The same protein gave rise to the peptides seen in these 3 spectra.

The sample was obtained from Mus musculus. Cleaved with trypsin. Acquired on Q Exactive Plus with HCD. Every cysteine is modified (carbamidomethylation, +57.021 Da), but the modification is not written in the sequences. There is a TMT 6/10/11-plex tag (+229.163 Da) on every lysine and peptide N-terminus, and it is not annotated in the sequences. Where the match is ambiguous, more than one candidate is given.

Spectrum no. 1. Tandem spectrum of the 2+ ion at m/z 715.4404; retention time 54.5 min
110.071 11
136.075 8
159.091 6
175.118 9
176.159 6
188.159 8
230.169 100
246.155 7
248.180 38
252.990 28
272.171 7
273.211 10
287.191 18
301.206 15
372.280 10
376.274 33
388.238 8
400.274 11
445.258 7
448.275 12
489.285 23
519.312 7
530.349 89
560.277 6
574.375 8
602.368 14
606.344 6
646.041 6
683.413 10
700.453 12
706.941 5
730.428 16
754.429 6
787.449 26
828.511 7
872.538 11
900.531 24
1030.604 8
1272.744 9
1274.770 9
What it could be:
1. GTTIQGLPGK: near certain
Peak labels: 230.17 intact tag | 530.35 y3 | 376.27 y1 | 787.45 b6 | 900.53 b7 | 489.29 b3 | 287.19 b1 | 730.43 b5 | 602.37 b4 | 700.45 y5 | 872.54 a7 | 388.24 b2 | 574.38 a4 | 828.51 y6

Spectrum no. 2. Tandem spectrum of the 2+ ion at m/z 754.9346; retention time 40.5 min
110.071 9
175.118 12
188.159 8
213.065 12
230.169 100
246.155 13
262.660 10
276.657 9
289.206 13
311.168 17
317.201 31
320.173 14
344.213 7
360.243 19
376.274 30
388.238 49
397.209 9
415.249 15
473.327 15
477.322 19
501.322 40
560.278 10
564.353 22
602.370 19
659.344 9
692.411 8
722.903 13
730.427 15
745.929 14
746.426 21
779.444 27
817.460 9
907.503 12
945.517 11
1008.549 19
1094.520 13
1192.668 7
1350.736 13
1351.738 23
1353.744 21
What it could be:
1. SALTQSQSTK: near certain
Peak labels: 230.17 intact tag | 388.24 b2 | 501.32 b3 | 317.20 b1 | 376.27 y1 | 779.44 y5 | 564.35 y3 | 746.43 precursor-NH3++ | 360.24 a2 | 1008.55 y7 | 477.32 y2 | 602.37 b4 | 730.43 b5 | 473.33 a3 | 745.93 precursor-H2O++ | 289.21 a1 | 907.50 y6 | 945.52 b7 | 817.46 b6 | 692.41 y4 | 1192.67 y9

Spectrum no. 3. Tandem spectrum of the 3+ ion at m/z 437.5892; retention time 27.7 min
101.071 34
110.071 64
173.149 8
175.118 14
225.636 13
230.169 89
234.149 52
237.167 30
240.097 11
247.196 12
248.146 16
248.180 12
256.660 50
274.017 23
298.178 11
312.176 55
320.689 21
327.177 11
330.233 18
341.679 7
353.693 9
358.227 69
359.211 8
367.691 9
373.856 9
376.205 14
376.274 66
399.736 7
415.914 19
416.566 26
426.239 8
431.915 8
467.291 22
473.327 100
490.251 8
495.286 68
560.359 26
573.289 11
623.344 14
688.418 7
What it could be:
1. QHQQSPK: near certain
Peak labels: 473.33 y2 | 230.17 intact tag | 358.23 b1 | 495.29 b2 | 376.27 y1 | 110.07 imm(H) | 312.18 b3++ | 101.07 imm(Q) | 237.17 y2++ | 560.36 y3 | 467.29 a2 | 330.23 a1 | 248.15 b2++ | 623.34 b3 | 376.21 b4++ | 367.69 b4-NH3++ | 431.92 precursor-NH3+++ | 399.74 y5-H2O++ | 688.42 y4

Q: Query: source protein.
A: BRCA2-interacting transcriptional repressor EMSY (Emsy, Q8BMB0).

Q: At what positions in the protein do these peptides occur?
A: QHQQSPK (367-373), GTTIQGLPGK (552-561), SALTQSQSTK (891-900).

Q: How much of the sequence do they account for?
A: 27 of 1264 residues covered (2%).